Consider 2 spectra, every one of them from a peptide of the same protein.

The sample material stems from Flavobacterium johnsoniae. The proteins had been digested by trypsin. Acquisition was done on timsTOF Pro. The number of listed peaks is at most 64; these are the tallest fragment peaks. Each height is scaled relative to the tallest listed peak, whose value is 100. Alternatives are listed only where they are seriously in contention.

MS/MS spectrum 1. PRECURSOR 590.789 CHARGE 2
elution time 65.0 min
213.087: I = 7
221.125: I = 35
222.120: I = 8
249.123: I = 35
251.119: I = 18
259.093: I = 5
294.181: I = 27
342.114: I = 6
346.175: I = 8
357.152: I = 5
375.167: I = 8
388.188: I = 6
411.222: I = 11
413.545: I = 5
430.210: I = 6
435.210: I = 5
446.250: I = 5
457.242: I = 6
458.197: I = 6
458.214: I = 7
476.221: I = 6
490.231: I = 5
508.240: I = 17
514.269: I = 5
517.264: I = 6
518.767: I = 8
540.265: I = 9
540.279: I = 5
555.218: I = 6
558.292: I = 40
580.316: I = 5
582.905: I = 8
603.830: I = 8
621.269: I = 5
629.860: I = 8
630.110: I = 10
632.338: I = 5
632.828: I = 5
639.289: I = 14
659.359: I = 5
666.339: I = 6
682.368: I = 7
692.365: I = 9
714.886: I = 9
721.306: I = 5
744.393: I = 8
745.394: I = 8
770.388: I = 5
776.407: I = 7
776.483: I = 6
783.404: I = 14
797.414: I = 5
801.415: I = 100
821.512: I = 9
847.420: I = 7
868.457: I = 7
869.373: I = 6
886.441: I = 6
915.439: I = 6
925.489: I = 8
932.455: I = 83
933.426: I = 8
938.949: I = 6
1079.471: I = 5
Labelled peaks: 294.181 [y(2)], 457.242 [y(3)], 558.292 [y(4)], 744.393 [y(6)], 801.415 [y(7)], 932.455 [y(8)], 540.265 [y(9)^2], 249.123 [b(2)], 540.279 [y(4)-H2O], 783.404 [y(7)-H2O], 458.214 [y(8)-NH3^2], 375.167 [int MGSV]
Proposed sequence: TFMGSVTYKF - 0.99

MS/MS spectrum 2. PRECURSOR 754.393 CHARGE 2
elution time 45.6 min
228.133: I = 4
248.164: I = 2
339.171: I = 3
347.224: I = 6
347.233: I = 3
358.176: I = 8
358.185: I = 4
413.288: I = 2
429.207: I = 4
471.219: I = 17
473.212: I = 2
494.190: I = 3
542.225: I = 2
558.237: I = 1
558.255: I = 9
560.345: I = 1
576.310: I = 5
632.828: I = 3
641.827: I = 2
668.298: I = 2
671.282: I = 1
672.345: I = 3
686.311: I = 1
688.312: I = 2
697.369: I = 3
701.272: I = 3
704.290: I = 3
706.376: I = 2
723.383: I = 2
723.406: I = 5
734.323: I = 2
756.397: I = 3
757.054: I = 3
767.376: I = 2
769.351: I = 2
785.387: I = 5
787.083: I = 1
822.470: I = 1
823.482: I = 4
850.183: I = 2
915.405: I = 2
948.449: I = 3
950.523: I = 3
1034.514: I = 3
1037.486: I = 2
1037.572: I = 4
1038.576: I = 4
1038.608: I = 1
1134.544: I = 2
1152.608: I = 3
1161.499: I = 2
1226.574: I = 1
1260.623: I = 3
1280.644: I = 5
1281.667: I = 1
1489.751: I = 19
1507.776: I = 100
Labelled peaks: 248.164 [y(2)], 347.233 [y(3)], 560.345 [y(5)], 723.406 [y(6)], 822.470 [y(7)], 950.523 [y(8)], 1037.572 [y(9)], 576.310 [y(10)^2], 1280.644 [y(11)], 697.369 [y(12)^2], 228.133 [b(2)], 471.219 [b(4)], 558.255 [b(5)], 686.311 [b(6)], 785.387 [b(7)], 948.449 [b(8)], 1260.623 [b(11)], 706.376 [y(6)-NH3], 339.171 [b(3)-H2O], 668.298 [b(6)-H2O], 767.376 [b(7)-H2O], 1507.776 [precursor], 1038.576 [y(9) M+1]
Proposed sequence: NLENSQVYNVVTK - 0.99

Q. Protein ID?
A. Iron complex outermembrane recepter protein (SAMN05444388_11291, A0A1M5TY00).

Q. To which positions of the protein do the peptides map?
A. NLENSQVYNVVTK (137-149), TFMGSVTYKF (786-795).

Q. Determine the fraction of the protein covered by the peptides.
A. The protein has 795 residues and they cover 23 of them (3%).